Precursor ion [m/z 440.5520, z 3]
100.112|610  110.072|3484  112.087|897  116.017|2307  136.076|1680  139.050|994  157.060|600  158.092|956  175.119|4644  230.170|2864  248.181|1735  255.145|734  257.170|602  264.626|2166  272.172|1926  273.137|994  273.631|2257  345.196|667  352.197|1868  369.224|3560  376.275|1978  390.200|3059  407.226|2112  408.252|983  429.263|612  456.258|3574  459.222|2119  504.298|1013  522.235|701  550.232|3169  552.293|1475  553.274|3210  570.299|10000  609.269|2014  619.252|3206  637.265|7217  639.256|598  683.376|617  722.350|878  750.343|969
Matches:
#1 [TMT6plex]-C[Carbamidomethyl]C[Carbamidomethyl]SINSPPR - 99%
PTMs: a TMT 6/10/11-plex tag on the N-terminus, carbamidomethylation on C1 and carbamidomethylation on C2
Elemental formula: C50[13C]4H91N16[15N]O17S2
Precursor error: +1.3 ppm
Intensity explained: 67%
Neutral mass: 1318.634 Da
Stretches of unproven order: none
Ions assigned:
  112.09 imm R-NH3
  158.09 y1-NH3
  175.12 y1
  230.17 intact tag
  255.15 y2-NH3
  272.17 y2
  352.20 y3-NH3
  369.22 y3
  390.20 b1
  456.26 y4
  522.24 a2
  550.23 b2
  552.29 y5-H2O
  553.27 y5-NH3
  570.30 y5
  609.27 a3
  619.25 b3-H2O
  637.27 b3
  722.35 a4
  750.34 b4

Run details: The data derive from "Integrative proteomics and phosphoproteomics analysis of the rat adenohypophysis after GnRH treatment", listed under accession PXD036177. Source species: Rattus norvegicus. Experimental condition: material: adenohypophysis; multiplexed conditions: negative control and GnRH (gonadorelin) treated. The protein sample was treated with trypsin for digestion. The fragmentation method was HCD, and the measurements were made on Q Exactive HF.